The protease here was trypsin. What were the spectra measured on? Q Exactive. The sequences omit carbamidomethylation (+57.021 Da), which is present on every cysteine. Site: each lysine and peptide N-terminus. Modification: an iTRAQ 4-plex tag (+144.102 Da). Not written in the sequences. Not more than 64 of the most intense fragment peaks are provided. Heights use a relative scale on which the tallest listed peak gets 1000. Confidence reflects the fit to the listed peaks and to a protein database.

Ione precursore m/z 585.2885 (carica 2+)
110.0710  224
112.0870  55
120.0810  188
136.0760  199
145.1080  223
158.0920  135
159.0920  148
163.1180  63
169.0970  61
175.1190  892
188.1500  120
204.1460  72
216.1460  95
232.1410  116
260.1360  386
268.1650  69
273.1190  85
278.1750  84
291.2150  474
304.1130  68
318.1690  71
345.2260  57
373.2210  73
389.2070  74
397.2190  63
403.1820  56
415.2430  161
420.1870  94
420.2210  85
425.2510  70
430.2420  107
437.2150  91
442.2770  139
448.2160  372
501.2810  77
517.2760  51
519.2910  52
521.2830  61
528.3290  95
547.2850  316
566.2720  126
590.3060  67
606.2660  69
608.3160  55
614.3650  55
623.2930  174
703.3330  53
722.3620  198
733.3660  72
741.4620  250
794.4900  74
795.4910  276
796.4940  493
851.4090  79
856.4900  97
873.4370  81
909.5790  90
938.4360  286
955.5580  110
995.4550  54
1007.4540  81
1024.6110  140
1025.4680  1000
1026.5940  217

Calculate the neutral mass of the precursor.
A neutral mass of 1168.562 Da follows from (m/z − 1.00728) × 2.

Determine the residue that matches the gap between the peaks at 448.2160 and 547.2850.
Subtraction gives 99.0690, which matches the residue mass of valine (V) (99.0684).

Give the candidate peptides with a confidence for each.
SSEVWFDR
Estimated confidence: very high

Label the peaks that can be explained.
175.1190 y1
437.2150 y3
623.2930 y4
722.3620 y5
851.4090 y6
938.4360 y7
232.1410 b1
448.2160 b3
547.2850 b4
733.3660 b5
995.4550 b7
158.0920 y1-NH3
273.1190 y2-NH3
420.1870 y3-NH3
606.2660 y4-NH3
204.1460 a1
420.2210 a3
519.2910 a4
112.0870 immonium R-NH3
120.0810 immonium F
159.0920 immonium W
145.1080 cleaved tag

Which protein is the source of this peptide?
Serine/threonine-protein kinase mTOR (Mtor, Q9JLN9), residues 2309 to 2316.